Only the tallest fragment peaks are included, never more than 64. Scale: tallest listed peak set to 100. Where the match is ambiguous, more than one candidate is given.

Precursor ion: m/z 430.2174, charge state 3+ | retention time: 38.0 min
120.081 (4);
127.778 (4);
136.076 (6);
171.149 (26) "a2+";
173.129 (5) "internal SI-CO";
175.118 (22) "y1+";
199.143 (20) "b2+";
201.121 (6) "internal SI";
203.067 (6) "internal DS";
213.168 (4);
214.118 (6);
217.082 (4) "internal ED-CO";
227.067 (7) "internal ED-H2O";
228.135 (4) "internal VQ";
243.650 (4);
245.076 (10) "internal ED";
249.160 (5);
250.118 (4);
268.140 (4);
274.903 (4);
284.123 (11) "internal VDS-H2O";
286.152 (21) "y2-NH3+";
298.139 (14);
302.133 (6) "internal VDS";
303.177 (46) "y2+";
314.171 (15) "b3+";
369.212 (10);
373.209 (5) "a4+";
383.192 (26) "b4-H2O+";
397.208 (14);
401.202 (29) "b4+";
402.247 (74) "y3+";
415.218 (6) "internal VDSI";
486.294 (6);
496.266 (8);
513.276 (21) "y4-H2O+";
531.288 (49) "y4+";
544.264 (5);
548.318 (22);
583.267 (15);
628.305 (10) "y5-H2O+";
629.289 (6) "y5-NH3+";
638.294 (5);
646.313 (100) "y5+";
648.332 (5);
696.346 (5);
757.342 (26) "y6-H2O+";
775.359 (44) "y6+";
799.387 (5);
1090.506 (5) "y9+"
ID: VVDSIEDEVQR
Conf.: 0.99
Modifications: none; Intensity explained: 79%; Bonds covered: 9 of 10; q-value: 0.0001

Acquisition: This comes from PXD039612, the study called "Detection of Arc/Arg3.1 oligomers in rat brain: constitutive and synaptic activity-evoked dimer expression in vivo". The biological material was derived from Rattus norvegicus. Cleavage enzyme: trypsin. Instrument = Orbitrap Exploris 480; fragmentation = HCD.